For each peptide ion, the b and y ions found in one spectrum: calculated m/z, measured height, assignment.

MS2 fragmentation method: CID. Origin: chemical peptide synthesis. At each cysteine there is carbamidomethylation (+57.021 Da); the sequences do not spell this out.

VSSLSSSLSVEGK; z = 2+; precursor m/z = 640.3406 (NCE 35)
mass_to_charge=893.4575 height=1000 id=y9;
mass_to_charge=806.4254 height=505 id=y8;
mass_to_charge=519.2773 height=330 id=y5;
mass_to_charge=1093.5735 height=319 id=y11;
mass_to_charge=719.3934 height=242 id=y7;
mass_to_charge=632.3614 height=187 id=y6;
mass_to_charge=547.2904 height=143 id=y11²⁺;
mass_to_charge=333.1768 height=132 id=y3;
mass_to_charge=432.2453 height=121 id=y4;
mass_to_charge=1006.5415 height=121 id=y10;
mass_to_charge=387.2238 height=88 id=b4;
mass_to_charge=761.4039 height=88 id=b8;
mass_to_charge=1076.5470 height=77 id=b11;
mass_to_charge=204.1343 height=66 id=y2;
mass_to_charge=474.2558 height=66 id=b5;
mass_to_charge=590.8064 height=66 id=y12²⁺;
mass_to_charge=1180.6056 height=55 id=y12;
mass_to_charge=561.2878 height=44 id=b6;
mass_to_charge=947.5044 height=44 id=b10;
mass_to_charge=274.1397 height=33 id=b3;
mass_to_charge=848.4360 height=33 id=b9;
mass_to_charge=187.1077 height=22 id=b2;
mass_to_charge=1133.5685 height=22 id=b12

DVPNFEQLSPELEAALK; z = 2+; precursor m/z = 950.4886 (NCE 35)
mass_to_charge=843.4409 height=1000 id=y15²⁺;
mass_to_charge=870.4931 height=340 id=y8;
mass_to_charge=1030.4840 height=170 id=b9;
mass_to_charge=957.5251 height=40 id=y9;
mass_to_charge=1070.6093 height=30 id=y10;
mass_to_charge=1327.7103 height=30 id=y12;
mass_to_charge=1198.6677 height=20 id=y11;
mass_to_charge=573.2667 height=10 id=b5;
mass_to_charge=830.3679 height=10 id=b7

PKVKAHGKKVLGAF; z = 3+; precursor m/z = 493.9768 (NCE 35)
mass_to_charge=627.8877 height=1000 id=y12²⁺;
mass_to_charge=657.9221 height=470 id=b13²⁺;
mass_to_charge=691.9352 height=270 id=y13²⁺;
mass_to_charge=487.8165 height=150 id=b9²⁺;
mass_to_charge=622.4035 height=140 id=b12²⁺;
mass_to_charge=593.8928 height=120 id=b11²⁺;
mass_to_charge=478.7874 height=90 id=y9²⁺;
mass_to_charge=226.1550 height=70 id=b2;
mass_to_charge=578.3535 height=70 id=y11²⁺;
mass_to_charge=407.2289 height=60 id=y4;
mass_to_charge=537.3508 height=60 id=b10²⁺;
mass_to_charge=317.6998 height=50 id=y6²⁺;
mass_to_charge=410.2580 height=50 id=y8²⁺;
mass_to_charge=514.3060 height=50 id=y10²⁺;
mass_to_charge=819.5087 height=50 id=y8;
mass_to_charge=325.2234 height=40 id=b3;
mass_to_charge=423.7690 height=40 id=b8²⁺;
mass_to_charge=453.3184 height=40 id=b4;
mass_to_charge=166.0863 height=30 id=y1;
mass_to_charge=237.1234 height=30 id=y2;
mass_to_charge=331.2108 height=30 id=b6²⁺;
mass_to_charge=634.3923 height=30 id=y6;
mass_to_charge=359.7216 height=20 id=b7²⁺;
mass_to_charge=661.4144 height=20 id=b6

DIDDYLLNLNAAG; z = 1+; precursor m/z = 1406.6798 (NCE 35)
mass_to_charge=1260.6107 height=1000 id=b11;
mass_to_charge=1331.6478 height=910 id=b12;
mass_to_charge=1075.5306 height=530 id=b9;
mass_to_charge=1189.5735 height=160 id=b10;
mass_to_charge=848.4036 height=150 id=b7;
mass_to_charge=962.4465 height=110 id=b8;
mass_to_charge=735.3196 height=60 id=b6;
mass_to_charge=672.3675 height=40 id=y7;
mass_to_charge=559.2834 height=30 id=y6;
mass_to_charge=785.4516 height=30 id=y8;
mass_to_charge=622.2355 height=20 id=b5;
mass_to_charge=948.5149 height=20 id=y9

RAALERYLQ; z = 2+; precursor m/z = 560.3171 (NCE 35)
mass_to_charge=487.2825 height=1000 id=b8²⁺;
mass_to_charge=349.2088 height=490 id=b6²⁺;
mass_to_charge=541.3093 height=390 id=b5;
mass_to_charge=430.7405 height=380 id=b7²⁺;
mass_to_charge=963.5258 height=300 id=y8;
mass_to_charge=579.3250 height=290 id=y4;
mass_to_charge=892.4887 height=210 id=y7;
mass_to_charge=412.2667 height=120 id=b4;
mass_to_charge=260.1605 height=70 id=y2;
mass_to_charge=821.4516 height=70 id=y6;
mass_to_charge=973.5578 height=70 id=b8;
mass_to_charge=423.2238 height=50 id=y3;
mass_to_charge=708.3675 height=50 id=y5;
mass_to_charge=299.1826 height=30 id=b3;
mass_to_charge=697.4104 height=30 id=b6;
mass_to_charge=228.1455 height=20 id=b2;
mass_to_charge=271.1583 height=20 id=b5²⁺;
mass_to_charge=860.4737 height=10 id=b7

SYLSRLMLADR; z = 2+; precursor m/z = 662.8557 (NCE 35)
mass_to_charge=1150.5925 height=1000 id=b10;
mass_to_charge=718.3916 height=200 id=y6;
mass_to_charge=605.3076 height=130 id=y5;
mass_to_charge=964.5284 height=130 id=b8;
mass_to_charge=851.4444 height=110 id=b7;
mass_to_charge=1035.5656 height=110 id=b9;
mass_to_charge=474.2671 height=80 id=y4;
mass_to_charge=607.3198 height=80 id=b5;
mass_to_charge=251.1026 height=70 id=b2;
mass_to_charge=361.1830 height=40 id=y3;
mass_to_charge=720.4039 height=40 id=b6;
mass_to_charge=481.2660 height=30 id=y8²⁺;
mass_to_charge=537.8080 height=30 id=y9²⁺;
mass_to_charge=290.1459 height=20 id=y2;
mass_to_charge=364.1867 height=20 id=b3;
mass_to_charge=437.7500 height=10 id=y7²⁺;
mass_to_charge=451.2187 height=10 id=b4;
mass_to_charge=619.3397 height=10 id=y10²⁺

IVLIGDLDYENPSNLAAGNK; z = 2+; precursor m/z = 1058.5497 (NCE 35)
mass_to_charge=871.4632 height=1000 id=y9;
mass_to_charge=985.5061 height=780 id=y10;
mass_to_charge=1392.6390 height=460 id=y13;
mass_to_charge=1245.6361 height=450 id=b11;
mass_to_charge=1114.5487 height=440 id=y11;
mass_to_charge=1277.6121 height=420 id=y12;
mass_to_charge=952.4734 height=390 id=y18²⁺;
mass_to_charge=1131.5933 height=370 id=b10;
mass_to_charge=1677.7715 height=340 id=y16;
mass_to_charge=895.9314 height=300 id=y17²⁺;
mass_to_charge=839.4873 height=210 id=b8;
mass_to_charge=1002.5506 height=210 id=b9;
mass_to_charge=1656.8479 height=190 id=b15;
mass_to_charge=1727.8850 height=160 id=b16;
mass_to_charge=1505.7230 height=150 id=y14;
mass_to_charge=389.2143 height=140 id=y4;
mass_to_charge=460.2514 height=140 id=y5;
mass_to_charge=1798.9221 height=140 id=b17;
mass_to_charge=611.3763 height=100 id=b6;
mass_to_charge=724.4603 height=100 id=b7;
mass_to_charge=1620.7500 height=100 id=y15;
mass_to_charge=573.3355 height=80 id=y6;
mass_to_charge=687.3784 height=70 id=y7;
mass_to_charge=1543.7639 height=60 id=b14;
mass_to_charge=774.4105 height=50 id=y8;
mass_to_charge=1002.0076 height=50 id=y19²⁺;
mass_to_charge=318.1772 height=40 id=y3;
mass_to_charge=326.2438 height=40 id=b3;
mass_to_charge=439.3279 height=40 id=b4;
mass_to_charge=696.8231 height=40 id=y13²⁺;
mass_to_charge=1429.7209 height=40 id=b13;
mass_to_charge=1790.8556 height=40 id=y17;
mass_to_charge=496.3493 height=30 id=b5;
mass_to_charge=1342.6890 height=30 id=b12;
mass_to_charge=1969.9866 height=30 id=b19;
mass_to_charge=753.3652 height=20 id=y14²⁺;
mass_to_charge=810.8787 height=20 id=y15²⁺;
mass_to_charge=1855.9436 height=20 id=b18

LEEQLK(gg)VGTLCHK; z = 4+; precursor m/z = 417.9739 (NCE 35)
mass_to_charge=407.7156 height=1000 id=y7²⁺;
mass_to_charge=528.7845 height=700 id=y8²⁺;
mass_to_charge=519.2681 height=600 id=y12³⁺;
mass_to_charge=476.2539 height=470 id=y11³⁺;
mass_to_charge=243.1339 height=440 id=b2;
mass_to_charge=358.1814 height=430 id=y6²⁺;
mass_to_charge=352.8588 height=340 id=y8³⁺;
mass_to_charge=500.2351 height=330 id=b4;
mass_to_charge=508.2609 height=260 id=b12³⁺;
mass_to_charge=390.5535 height=210 id=y9³⁺;
mass_to_charge=444.2024 height=170 id=y3;
mass_to_charge=613.3192 height=170 id=b5;
mass_to_charge=585.3266 height=150 id=y9²⁺;
mass_to_charge=557.2864 height=130 id=y4;
mass_to_charge=715.3556 height=120 id=y6;
mass_to_charge=428.2322 height=100 id=b6²⁺;
mass_to_charge=372.1765 height=90 id=b3;
mass_to_charge=329.6707 height=70 id=y5²⁺;
mass_to_charge=433.2397 height=60 id=y10³⁺;
mass_to_charge=477.7664 height=60 id=b7²⁺;
mass_to_charge=506.2771 height=60 id=b8²⁺;
mass_to_charge=658.3341 height=60 id=y5;
mass_to_charge=147.1128 height=30 id=y1;
mass_to_charge=279.1469 height=30 id=y4²⁺;
mass_to_charge=284.1717 height=30 id=y2;
mass_to_charge=649.3559 height=30 id=y10²⁺;
mass_to_charge=222.6048 height=20 id=y3²⁺;
mass_to_charge=272.1462 height=20 id=y7³⁺;
mass_to_charge=814.4240 height=20 id=y7;
mass_to_charge=855.4570 height=20 id=b6

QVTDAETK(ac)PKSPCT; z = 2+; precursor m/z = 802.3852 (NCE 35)
mass_to_charge=689.3287 height=1000 id=y6;
mass_to_charge=915.4418 height=300 id=b8;
mass_to_charge=960.4819 height=150 id=y8;
mass_to_charge=377.1489 height=130 id=y3;
mass_to_charge=859.4342 height=130 id=y7;
mass_to_charge=1227.6216 height=100 id=b11;
mass_to_charge=1089.5245 height=90 id=y9;
mass_to_charge=742.8561 height=80 id=b13²⁺;
mass_to_charge=1160.5616 height=80 id=y10;
mass_to_charge=1376.6362 height=60 id=y12;
mass_to_charge=444.2089 height=50 id=b4;
mass_to_charge=644.2886 height=50 id=b6;
mass_to_charge=738.3560 height=50 id=y13²⁺;
mass_to_charge=464.1810 height=40 id=y4;
mass_to_charge=688.8218 height=40 id=y12²⁺;
mass_to_charge=745.3363 height=40 id=b7;
mass_to_charge=1140.5895 height=30 id=b10;
mass_to_charge=515.2460 height=20 id=b5;
mass_to_charge=592.2759 height=20 id=y5;
mass_to_charge=614.3144 height=20 id=b11²⁺;
mass_to_charge=1275.5885 height=20 id=y11;
mass_to_charge=280.0962 height=10 id=y2;
mass_to_charge=580.7844 height=10 id=y10²⁺

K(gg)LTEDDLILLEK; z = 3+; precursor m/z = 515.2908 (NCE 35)
mass_to_charge=502.3235 height=1000 id=y4;
mass_to_charge=465.2324 height=880 id=b7²⁺;
mass_to_charge=615.4076 height=780 id=y5;
mass_to_charge=389.2395 height=350 id=y3;
mass_to_charge=578.3164 height=330 id=b9²⁺;
mass_to_charge=816.3734 height=240 id=b6;
mass_to_charge=929.4575 height=230 id=b7;
mass_to_charge=701.3464 height=200 id=b5;
mass_to_charge=651.3636 height=190 id=y11²⁺;
mass_to_charge=634.8585 height=170 id=b10²⁺;
mass_to_charge=728.4916 height=170 id=y6;
mass_to_charge=364.7495 height=160 id=y6²⁺;
mass_to_charge=308.2074 height=150 id=y5²⁺;
mass_to_charge=408.6903 height=150 id=b6²⁺;
mass_to_charge=276.1554 height=110 id=y2;
mass_to_charge=699.3798 height=110 id=b11²⁺;
mass_to_charge=351.1768 height=100 id=b5²⁺;
mass_to_charge=356.2292 height=90 id=b2;
mass_to_charge=457.2769 height=80 id=b3;
mass_to_charge=479.7764 height=80 id=y8²⁺;
mass_to_charge=521.7744 height=80 id=b8²⁺;
mass_to_charge=586.3195 height=80 id=b4;
mass_to_charge=422.2629 height=50 id=y7²⁺;
mass_to_charge=843.5186 height=50 id=y7;
mass_to_charge=1042.5415 height=40 id=b8;
mass_to_charge=229.1421 height=30 id=b3²⁺;
mass_to_charge=251.6654 height=30 id=y4²⁺;
mass_to_charge=544.2977 height=30 id=y9²⁺;
mass_to_charge=594.8215 height=30 id=y10²⁺;
mass_to_charge=1155.6256 height=20 id=b9;
mass_to_charge=147.1128 height=10 id=y1

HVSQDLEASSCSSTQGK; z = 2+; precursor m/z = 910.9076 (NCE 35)
mass_to_charge=1584.6807 height=1000 id=y15;
mass_to_charge=1141.4790 height=540 id=y11;
mass_to_charge=880.4159 height=480 id=b8;
mass_to_charge=1012.4364 height=480 id=y10;
mass_to_charge=941.3993 height=420 id=y9;
mass_to_charge=1254.5631 height=410 id=y12;
mass_to_charge=809.3788 height=380 id=b7;
mass_to_charge=854.3672 height=330 id=y8;
mass_to_charge=680.3362 height=230 id=b6;
mass_to_charge=567.2521 height=210 id=b5;
mass_to_charge=967.4479 height=170 id=b9;
mass_to_charge=1369.5900 height=170 id=y13;
mass_to_charge=767.3352 height=130 id=y7;
mass_to_charge=1497.6486 height=100 id=y14;
mass_to_charge=842.3782 height=90 id=y16²⁺;
mass_to_charge=607.3046 height=80 id=y6;
mass_to_charge=1489.6223 height=80 id=b14;
mass_to_charge=1617.6809 height=80 id=b15;
mass_to_charge=792.8439 height=70 id=y15²⁺;
mass_to_charge=1301.5426 height=70 id=b12;
mass_to_charge=1683.7490 height=70 id=y16;
mass_to_charge=433.2405 height=60 id=y4;
mass_to_charge=520.2725 height=60 id=y5;
mass_to_charge=1214.5106 height=60 id=b11;
mass_to_charge=1388.5747 height=60 id=b13;
mass_to_charge=1054.4800 height=50 id=b10;
mass_to_charge=749.3279 height=40 id=y14²⁺;
mass_to_charge=324.1666 height=30 id=b3;
mass_to_charge=452.2252 height=30 id=b4;
mass_to_charge=627.7852 height=30 id=y12²⁺;
mass_to_charge=685.2986 height=30 id=y13²⁺;
mass_to_charge=1674.7024 height=30 id=b16;
mass_to_charge=332.1928 height=20 id=y3;
mass_to_charge=506.7218 height=20 id=y10²⁺;
mass_to_charge=571.2432 height=20 id=y11²⁺;
mass_to_charge=745.3148 height=20 id=b14²⁺;
mass_to_charge=837.8549 height=20 id=b16²⁺;
mass_to_charge=527.7437 height=10 id=b10²⁺;
mass_to_charge=651.2750 height=10 id=b12²⁺;
mass_to_charge=694.7910 height=10 id=b13²⁺